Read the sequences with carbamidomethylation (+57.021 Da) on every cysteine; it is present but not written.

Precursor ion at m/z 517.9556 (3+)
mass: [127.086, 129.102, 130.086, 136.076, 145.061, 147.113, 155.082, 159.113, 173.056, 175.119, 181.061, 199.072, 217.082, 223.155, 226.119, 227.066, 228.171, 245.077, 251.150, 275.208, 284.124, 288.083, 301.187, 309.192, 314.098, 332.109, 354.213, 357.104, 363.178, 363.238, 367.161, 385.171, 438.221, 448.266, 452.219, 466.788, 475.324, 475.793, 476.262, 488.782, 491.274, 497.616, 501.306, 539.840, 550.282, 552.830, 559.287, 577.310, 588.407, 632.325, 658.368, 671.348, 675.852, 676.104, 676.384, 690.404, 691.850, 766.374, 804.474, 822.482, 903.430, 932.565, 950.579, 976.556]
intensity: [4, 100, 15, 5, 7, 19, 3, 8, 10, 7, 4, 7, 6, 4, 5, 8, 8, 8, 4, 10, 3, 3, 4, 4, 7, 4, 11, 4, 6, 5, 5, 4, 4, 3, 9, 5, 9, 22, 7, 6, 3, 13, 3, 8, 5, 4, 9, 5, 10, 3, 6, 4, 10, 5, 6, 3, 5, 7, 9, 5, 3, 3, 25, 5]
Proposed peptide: [+43.0058]-EDSVKPGAHLTVKK
Reliability: 99%
Other contenders: none
Modifications: carbamylation on the N-terminus
Molecular formula: C67H114N20O22
Precursor error: +2.1 ppm
Source protein: Heterogeneous nuclear ribonucleoprotein A3 (HNRNPA3, P51991)
Location: 114-127
Protein's organism: Homo sapiens
Residues the ladder does not order: S3-V4, P6-A8, T11-V12
Ion assignments:
  147.113 y1
  275.208 y2
  475.324 y4
  588.407 y5
  363.238 y6++
  950.579 y9
  475.793 y9++
  539.840 y10++
  690.404 y13++
  173.056 b1
  288.083 b2
  129.102 y1-H2O
  130.086 y1-NH3
  932.565 y9-H2O
  466.788 y9-H2O++
  357.104 b3-H2O
  145.061 a1
  226.119 int(PGA)
  354.213 int(KPGA)
  363.178 int(PGAH)
  476.262 int(PGAHL)
  577.310 int(PGAHLT)

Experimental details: In terms of species, the sample is from Homo sapiens. Recorded for this sample: clinical group: histologically normal; time: adult; material: natural killer cells; extract: basic reversed-phase peptide fractionation; method: basic reversed-phase fractionation, LTQ Orbitrap Elite; fraction: 20. The digesting enzyme was trypsin. MS2 fragmentation method: HCD.